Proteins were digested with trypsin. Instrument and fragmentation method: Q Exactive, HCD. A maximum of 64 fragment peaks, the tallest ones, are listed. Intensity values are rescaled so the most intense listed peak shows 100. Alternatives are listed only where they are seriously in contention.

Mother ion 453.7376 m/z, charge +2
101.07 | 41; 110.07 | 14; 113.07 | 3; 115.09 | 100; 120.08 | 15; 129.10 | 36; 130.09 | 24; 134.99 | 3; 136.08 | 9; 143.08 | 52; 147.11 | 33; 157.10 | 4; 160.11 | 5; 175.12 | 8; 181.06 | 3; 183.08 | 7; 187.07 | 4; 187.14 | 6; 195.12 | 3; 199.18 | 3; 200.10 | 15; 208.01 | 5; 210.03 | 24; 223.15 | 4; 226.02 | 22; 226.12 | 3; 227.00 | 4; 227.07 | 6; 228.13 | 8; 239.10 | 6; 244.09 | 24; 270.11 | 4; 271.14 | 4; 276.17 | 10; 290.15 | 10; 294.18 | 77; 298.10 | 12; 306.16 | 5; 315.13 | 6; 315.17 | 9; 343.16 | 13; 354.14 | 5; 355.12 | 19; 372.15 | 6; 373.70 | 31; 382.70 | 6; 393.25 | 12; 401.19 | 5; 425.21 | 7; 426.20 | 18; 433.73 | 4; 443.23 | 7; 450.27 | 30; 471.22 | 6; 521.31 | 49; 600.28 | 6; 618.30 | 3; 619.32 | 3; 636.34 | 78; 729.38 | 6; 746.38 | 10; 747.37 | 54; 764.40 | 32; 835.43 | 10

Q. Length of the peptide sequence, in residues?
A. The peptide has 9 residues.

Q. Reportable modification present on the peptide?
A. No, nothing to report.

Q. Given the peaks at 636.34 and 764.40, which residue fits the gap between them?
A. They sit 128.06 apart, and that matches glutamine (Q) (residue mass 128.06).

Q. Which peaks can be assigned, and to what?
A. {"101.07": "immonium Q", "115.09": "a2", "120.08": "immonium F", "129.10": "y1-H2O", "130.09": "y1-NH3", "143.08": "b2", "147.11": "y1", "157.10": "internal GV", "187.07": "internal DA", "200.10": "internal AQ", "228.13": "internal AGV", "244.09": "internal QD", "271.14": "b3", "276.17": "y2-H2O", "294.18": "y2", "315.13": "internal AQD", "343.16": "internal DAGV", "372.15": "internal QDAG", "373.70": "y7-H2O++", "382.70": "y7++", "393.25": "y3", "450.27": "y4", "521.31": "y5", "636.34": "y6", "746.38": "y7-H2O", "747.37": "y7-NH3", "764.40": "y7", "835.43": "y8"}

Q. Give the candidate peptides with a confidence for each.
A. AAQDAGVFK - 99%

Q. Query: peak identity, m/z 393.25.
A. The ion y3 gives the peak at m/z 393.25; it corresponds to the last 3 residues (VFK), charge 1+.